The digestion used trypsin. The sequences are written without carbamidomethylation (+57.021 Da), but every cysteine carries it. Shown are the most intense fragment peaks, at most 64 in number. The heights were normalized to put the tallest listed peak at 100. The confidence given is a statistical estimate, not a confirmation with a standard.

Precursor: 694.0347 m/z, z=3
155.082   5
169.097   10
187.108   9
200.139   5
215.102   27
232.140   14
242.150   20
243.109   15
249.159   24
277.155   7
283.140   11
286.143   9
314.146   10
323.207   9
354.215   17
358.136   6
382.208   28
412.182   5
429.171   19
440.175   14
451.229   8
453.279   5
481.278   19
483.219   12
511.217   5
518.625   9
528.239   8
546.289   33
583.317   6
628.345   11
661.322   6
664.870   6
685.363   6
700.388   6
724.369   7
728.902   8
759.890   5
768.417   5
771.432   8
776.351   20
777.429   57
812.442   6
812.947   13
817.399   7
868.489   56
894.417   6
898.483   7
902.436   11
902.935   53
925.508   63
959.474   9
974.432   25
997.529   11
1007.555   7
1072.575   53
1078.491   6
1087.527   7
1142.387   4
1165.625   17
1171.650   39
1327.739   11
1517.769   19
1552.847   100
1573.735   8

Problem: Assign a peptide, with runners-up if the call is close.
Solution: VDAGNAPGAGVVFGPPKPSTGGK
Reliability: very strong, 99%

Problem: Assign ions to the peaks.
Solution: y6 = 546.289, y8 +PK = 771.432, y9 +P = 868.489, y10 +G = 925.508, y11 +F = 1072.575, y12 +V = 1171.650, y14 +GV = 1327.739, y17 +PGA = 1552.847, y18(2+) +A = 812.442, b2 +VD = 215.102, b3 +A = 286.143, b6 +GNA = 528.239, y17-NH3(2+) = 768.417, b5-NH3 = 440.175, b6-NH3 = 511.217, b17-NH3 = 1517.769, a2 = 187.108, int PG = 155.082, int AP = 169.097, int AGN = 243.109, int NAP = 283.140, int AGNA = 314.146, int PPK = 323.207, int DAGN = 358.136, int PGAGV = 382.208, int PGAGVV = 481.278

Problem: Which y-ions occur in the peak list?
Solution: y6, y8, y9, y10, y11, y12, y14, y17 and y18.

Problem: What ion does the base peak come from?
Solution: The ion y17 gives the peak at m/z 1552.847; it corresponds to the last 17 residues (PGAGVVFGPPKPSTGGK), charge 1+.